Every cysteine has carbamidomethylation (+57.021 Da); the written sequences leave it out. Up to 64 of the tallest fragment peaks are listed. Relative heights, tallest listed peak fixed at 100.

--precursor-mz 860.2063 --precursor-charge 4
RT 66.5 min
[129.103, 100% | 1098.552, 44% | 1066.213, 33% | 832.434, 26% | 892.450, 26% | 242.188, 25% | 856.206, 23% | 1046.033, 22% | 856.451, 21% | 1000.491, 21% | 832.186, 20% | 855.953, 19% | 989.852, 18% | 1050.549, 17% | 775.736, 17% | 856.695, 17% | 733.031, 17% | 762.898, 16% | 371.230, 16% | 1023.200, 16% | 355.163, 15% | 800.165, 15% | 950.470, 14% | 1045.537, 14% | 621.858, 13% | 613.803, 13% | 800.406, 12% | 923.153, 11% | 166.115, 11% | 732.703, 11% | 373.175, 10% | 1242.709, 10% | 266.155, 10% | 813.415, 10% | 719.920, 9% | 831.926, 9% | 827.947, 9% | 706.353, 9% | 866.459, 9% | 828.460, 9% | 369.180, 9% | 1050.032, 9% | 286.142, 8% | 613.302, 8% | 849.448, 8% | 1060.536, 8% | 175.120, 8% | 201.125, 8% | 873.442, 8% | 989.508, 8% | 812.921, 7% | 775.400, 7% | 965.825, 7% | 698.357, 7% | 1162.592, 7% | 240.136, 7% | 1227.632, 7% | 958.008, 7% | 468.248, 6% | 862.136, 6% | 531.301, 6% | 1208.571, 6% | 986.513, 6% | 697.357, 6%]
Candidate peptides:
  LKETAENSLKKPVTDCVISVPSFFTDAERR (99%)
Modified residues: only the fixed ones
Formula: C150H245N41O49S
Calculated monoisotopic mass: 3436.7661 Da
Mass error: +8.7 ppm
Backbone bonds with an ion: 17 of 29
Protein match: Heat shock protein 105 kDa (HSPH1, Q92598)
Residues: 125-154
Neutral mass: 3436.796 Da
Residues whose order the peaks leave open: L1-K2, E6-S8, T14-D15, C16-V17, S19-V20, P21-D26, A27-E28
Fragment ions: 1098.552 y19++, 1066.213 y28+++, 892.450 y15++, 242.188 b2, 856.206 prec-NH3++++ isotope, 856.451 prec-NH3++++ 2nd isotope, 1000.491 y17++, 855.953 prec-NH3++++, 989.852 y26+++ isotope, 775.736 y20+++ isotope, 856.695 prec-NH3++++ 3rd isotope, 733.031 y19+++ isotope, 762.898 y13++, 371.230 b3, 1023.200 y27+++, 621.858 b11++, 166.115 y2++, 732.703 y19+++, 1242.709 b11, 266.155 y4++, 719.920 b13++, 827.947 b15++, 706.353 y12++, 1050.032 y18++, 613.302 y10++, 175.120 y1, 201.125 internal SL, 873.442 b8, 989.508 y26+++, 775.400 y20+++, 965.825 y25+++, 1162.592 y20++, 531.301 y4, 1208.571 y10-NH3, 986.513 b9, 697.357 y12-H2O++

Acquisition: Taxonomy: Homo sapiens. The sample: extract: whole proteome; method: triplex SILAC (light/medium/heavy), basic reversed-phase fractionation, Q Exactive; silac mix: light DMSO, medium lenalidomide 1 uM, heavy lenalidomide 10 uM; fraction: 20. Peptides were produced with trypsin as the protease. Fragmentation: HCD.